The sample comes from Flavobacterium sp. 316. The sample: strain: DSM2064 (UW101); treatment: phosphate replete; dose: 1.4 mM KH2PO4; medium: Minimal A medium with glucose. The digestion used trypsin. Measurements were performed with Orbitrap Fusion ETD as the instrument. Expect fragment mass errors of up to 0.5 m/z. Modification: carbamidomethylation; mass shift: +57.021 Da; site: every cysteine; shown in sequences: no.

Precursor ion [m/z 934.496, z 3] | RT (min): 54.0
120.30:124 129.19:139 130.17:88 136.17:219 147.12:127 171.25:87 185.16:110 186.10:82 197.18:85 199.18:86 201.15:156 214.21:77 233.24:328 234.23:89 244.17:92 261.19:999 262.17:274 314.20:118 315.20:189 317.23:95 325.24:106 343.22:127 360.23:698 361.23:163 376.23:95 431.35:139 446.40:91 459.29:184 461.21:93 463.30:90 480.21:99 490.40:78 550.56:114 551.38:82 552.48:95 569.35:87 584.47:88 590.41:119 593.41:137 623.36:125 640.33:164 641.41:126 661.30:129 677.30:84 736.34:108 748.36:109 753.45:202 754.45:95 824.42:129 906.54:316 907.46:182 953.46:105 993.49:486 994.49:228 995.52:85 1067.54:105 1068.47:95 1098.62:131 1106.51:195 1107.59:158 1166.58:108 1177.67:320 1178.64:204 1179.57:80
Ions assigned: y1 (147.12), a2 (233.24), b2 (261.19), y3 (317.23), b3 (360.23), b3 13C (361.23), a4 (431.35), y4 (446.40), b4 (459.29), y5 (593.41), y8 (906.54), y8 13C (907.46), y9 (993.49), y9 13C (994.49), b12 (1098.62), y10 (1106.51), y10 13C (1107.59), y11 (1177.67)
Candidate: LFVVPGNAGTAAIAENVAISPTDFEAVK (prob. 0.90)
Intensity explained: 48%
From protein: Phosphoribosylamine--glycine ligase (purD, A0ABY0LBZ9)
Protein positions: 28-55
Measured neutral mass: 2800.466 Da
Residues whose order the peaks leave open: L1-F2, P5-A12, I13-V17, P21-D23, A26-V27